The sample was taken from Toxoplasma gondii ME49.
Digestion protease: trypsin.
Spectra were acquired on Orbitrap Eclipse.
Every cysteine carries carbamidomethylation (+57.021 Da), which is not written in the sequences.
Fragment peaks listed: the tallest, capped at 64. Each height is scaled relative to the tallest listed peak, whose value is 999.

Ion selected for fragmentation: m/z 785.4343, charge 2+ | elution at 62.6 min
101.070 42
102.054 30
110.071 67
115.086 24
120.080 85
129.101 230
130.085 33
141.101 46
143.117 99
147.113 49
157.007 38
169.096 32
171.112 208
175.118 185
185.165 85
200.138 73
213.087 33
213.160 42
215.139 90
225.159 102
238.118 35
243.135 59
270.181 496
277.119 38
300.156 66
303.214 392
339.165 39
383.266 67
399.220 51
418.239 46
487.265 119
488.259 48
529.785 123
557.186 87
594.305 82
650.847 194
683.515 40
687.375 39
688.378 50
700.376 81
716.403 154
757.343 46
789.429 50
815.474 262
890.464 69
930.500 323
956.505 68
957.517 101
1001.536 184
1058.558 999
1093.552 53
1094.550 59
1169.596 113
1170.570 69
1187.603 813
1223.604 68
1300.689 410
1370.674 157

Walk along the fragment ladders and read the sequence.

Precursor: m/z 785.4343; charge: 2+; neutral mass: 1568.854 Da.

y ladder, starting at 19.018 for water plus a proton, read from the C-terminus:
y1 175.118: +156.100 = R
y2 303.214: +128.096 = K
y3 418.239: +115.025 = D
y? 716.403: +298.164 = an unassigned stretch
y? 815.474: +99.071 = V
y? 930.500: +115.026 = D
y? 1001.536: +71.036 = A
y? 1058.558: +57.022 = G
y? 1187.603: +129.045 = E
y? 1300.689: +113.086 = L/I
Delta mass, final y ion to intact peptide (MH+): 269.17 = possibly L/I + R (order not shown)

The b ladder begins at 1.007 (a proton) and is read from the N-terminus:
b2 171.112: +170.105 = possibly A + V, or G + L/I (order not shown)
b3 270.181: +99.069 = V
b4 383.266: +113.085 = L/I

So far the sequence reads {170.105}VLEGADV{298.164}DKR, with masses in place of the unread parts. Any L could be I.

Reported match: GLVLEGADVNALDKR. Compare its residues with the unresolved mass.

170.105 Da is GL, whose residues add up to 170.106.
298.164 Da is NAL, whose residues add up to 298.164.
The peptide's calculated mass is 1568.852 Da.

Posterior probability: 99%
Identified fragments: 1058.558 -> y_10, 1187.603 -> y_11, 270.181 -> b_3, 1300.689 -> y_12, 303.214 -> y_2, 930.500 -> y_8, 815.474 -> y_7, 171.112 -> b_2, 650.847 -> y_12^2, 175.118 -> y_1, 1001.536 -> y_9, 716.403 -> y_6, 529.785 -> y_10^2, 1169.596 -> y_11-H2O, 143.117 -> a_2, 215.139 -> int. LE-CO, 185.165 -> int. LV-CO, 594.305 -> y_11^2, 700.376 -> y_13^2, 1170.570 -> y_11-NH3, 383.266 -> b_4, 300.156 -> int. LEG, 243.135 -> int. LE, 399.220 -> int. VLEG, 418.239 -> y_3, 213.160 -> int. LV, 102.054 -> immonium E